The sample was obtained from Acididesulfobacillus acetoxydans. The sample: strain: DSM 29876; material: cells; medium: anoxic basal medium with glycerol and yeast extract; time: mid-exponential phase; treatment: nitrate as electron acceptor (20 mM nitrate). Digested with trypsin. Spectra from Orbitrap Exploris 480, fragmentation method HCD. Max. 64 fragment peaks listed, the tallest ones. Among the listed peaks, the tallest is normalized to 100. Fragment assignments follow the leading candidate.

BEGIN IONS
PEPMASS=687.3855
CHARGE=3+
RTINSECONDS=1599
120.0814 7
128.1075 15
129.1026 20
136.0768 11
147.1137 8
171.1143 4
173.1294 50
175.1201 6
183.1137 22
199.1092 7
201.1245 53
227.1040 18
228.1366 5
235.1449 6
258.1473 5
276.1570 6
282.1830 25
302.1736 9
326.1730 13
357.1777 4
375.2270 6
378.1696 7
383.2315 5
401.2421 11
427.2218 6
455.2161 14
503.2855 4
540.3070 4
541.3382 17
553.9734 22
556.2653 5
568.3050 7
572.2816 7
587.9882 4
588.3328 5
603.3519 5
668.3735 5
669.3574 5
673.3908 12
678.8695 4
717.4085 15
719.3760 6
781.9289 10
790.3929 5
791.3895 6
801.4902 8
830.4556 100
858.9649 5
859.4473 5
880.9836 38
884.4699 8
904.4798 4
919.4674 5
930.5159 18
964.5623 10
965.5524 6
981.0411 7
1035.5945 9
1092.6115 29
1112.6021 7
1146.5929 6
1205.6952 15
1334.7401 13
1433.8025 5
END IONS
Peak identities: y1 at 147.1137; y2 at 276.1570; y3 at 375.2270; y4 at 503.2855; y6 at 673.3908; y7 at 801.4902; y9 at 1035.5945; y10 at 1092.6115; y11 at 1205.6952; y11²⁺ at 603.3519; y12 at 1334.7401; y13 at 1433.8025; y13²⁺ at 717.4085; y14²⁺ at 781.9289; y15²⁺ at 830.4556; y16²⁺ at 880.9836; y17²⁺ at 930.5159; y18²⁺ at 981.0411; b2 at 201.1245; b4 at 401.2421; y1-H2O at 129.1026; y2-H2O at 258.1473; b2-H2O at 183.1137; b3-H2O at 282.1830; b4-H2O at 383.2315; a2 at 173.1294; internal LG at 171.1143; internal TP at 199.1092; internal PE at 227.1040; internal QV at 228.1366; internal TVT at 302.1736; internal PEV at 326.1730; internal QVE at 357.1777; internal VTPE at 427.2218; internal PEVE at 455.2161; internal PEVEL at 568.3050; Imm-Y at 136.0768
ID: VTVTPEVELGAYKGLQVEK
Probability correct: 99%
Next best: nothing close
Modifications: none
Calculated mass: 2059.1201 Da
Mass error: +7.1 ppm
Cleavages seen: 16 of 18
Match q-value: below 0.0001
Source protein: Trigger factor (tig, A0A8S0Y1G2)
Observed mass: 2059.135 Da
Order taken from the database: A11-Y12, G14-L15